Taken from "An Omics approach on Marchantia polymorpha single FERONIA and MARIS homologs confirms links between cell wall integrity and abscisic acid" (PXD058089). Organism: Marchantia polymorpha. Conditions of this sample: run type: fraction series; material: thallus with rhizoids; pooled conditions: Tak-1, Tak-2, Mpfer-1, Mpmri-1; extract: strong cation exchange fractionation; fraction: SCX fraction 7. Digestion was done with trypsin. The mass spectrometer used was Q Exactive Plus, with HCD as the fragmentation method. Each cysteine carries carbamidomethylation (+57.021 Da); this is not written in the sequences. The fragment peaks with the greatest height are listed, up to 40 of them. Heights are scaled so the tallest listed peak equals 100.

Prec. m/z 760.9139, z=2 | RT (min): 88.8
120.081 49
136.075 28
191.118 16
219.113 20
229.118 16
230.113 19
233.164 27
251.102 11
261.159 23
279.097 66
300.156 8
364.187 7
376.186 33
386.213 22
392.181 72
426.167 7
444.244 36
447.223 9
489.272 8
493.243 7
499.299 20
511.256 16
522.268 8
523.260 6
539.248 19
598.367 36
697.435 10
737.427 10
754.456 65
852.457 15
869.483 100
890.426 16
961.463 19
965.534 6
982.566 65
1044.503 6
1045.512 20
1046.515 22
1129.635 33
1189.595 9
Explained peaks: 230.113 is y2 +PN; 386.213 is y3 +R; 499.299 is y4 +I; 598.367 is y5 +V; 697.435 is y6 +V; 754.456 is y7 +G; 869.483 is y8 +D; 982.566 is y9 +I; 1129.635 is y10 +F; 279.097 is b2 +YD; 392.181 is b3 +L; 539.248 is b4 +F; 737.427 is y7-NH3; 852.457 is y8-NH3; 965.534 is y9-NH3; 251.102 is a2; 364.187 is a3; 511.256 is a4; 229.118 is internal-DL; 233.164 is internal-LF-CO; 261.159 is internal-LF; 376.186 is internal-DLF; 489.272 is internal-DLFI; 120.081 is F immonium; 136.075 is Y immonium
Call: YDLFIDGVVIRPN
P(correct): 90%
Molecular formula: C71H109N17O20
Theoretical neutral mass: 1519.8035 Da
Precursor error: +6.4 ppm
Bonds covered: 10 of 12
Cleavage: one end was not made by the enzyme
Residues whose order the peaks leave open: Y1-D2, P12-N13